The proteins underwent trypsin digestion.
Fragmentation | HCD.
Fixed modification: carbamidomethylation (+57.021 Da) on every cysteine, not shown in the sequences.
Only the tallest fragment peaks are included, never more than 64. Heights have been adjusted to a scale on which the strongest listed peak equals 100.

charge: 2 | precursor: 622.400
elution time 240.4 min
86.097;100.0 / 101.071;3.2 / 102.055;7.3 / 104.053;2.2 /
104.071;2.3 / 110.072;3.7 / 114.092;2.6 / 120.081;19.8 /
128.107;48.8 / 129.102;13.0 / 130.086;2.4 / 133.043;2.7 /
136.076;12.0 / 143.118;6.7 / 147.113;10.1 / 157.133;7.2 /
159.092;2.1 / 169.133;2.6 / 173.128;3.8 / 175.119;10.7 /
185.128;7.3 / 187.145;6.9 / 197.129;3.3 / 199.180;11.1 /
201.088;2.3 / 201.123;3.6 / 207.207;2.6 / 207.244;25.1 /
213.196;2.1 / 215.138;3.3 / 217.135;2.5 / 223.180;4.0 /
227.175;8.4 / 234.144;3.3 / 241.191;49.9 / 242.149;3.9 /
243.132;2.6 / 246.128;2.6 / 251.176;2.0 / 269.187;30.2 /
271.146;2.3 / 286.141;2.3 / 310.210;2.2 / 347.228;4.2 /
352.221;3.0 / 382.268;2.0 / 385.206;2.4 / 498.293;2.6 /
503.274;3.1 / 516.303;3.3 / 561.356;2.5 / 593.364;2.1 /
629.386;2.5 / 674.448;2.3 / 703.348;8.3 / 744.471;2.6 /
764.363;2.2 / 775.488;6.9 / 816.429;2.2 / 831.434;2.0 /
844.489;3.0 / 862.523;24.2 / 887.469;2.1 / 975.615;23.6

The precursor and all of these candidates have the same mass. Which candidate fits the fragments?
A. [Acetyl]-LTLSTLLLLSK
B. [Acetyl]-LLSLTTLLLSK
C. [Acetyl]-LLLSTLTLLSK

C, namely [Acetyl]-LLLSTLTLLSK.

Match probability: 99%
Matched peaks:
86.097: imm. L/I
128.107: a1
129.102: y1-H2O
130.086: y1-NH3
147.113: y1
173.128: internal-LS-CO
187.145: internal-TL-CO
197.129: internal-TL-H2O
199.180: internal-LL-CO
201.123: internal-LS
215.138: internal-TL
227.175: internal-LL
234.144: y2
241.191: a2
251.176: b2-H2O
269.187: b2
347.228: y3
382.268: b3
561.356: y5
674.448: y6
775.488: y7
862.523: y8
975.615: y9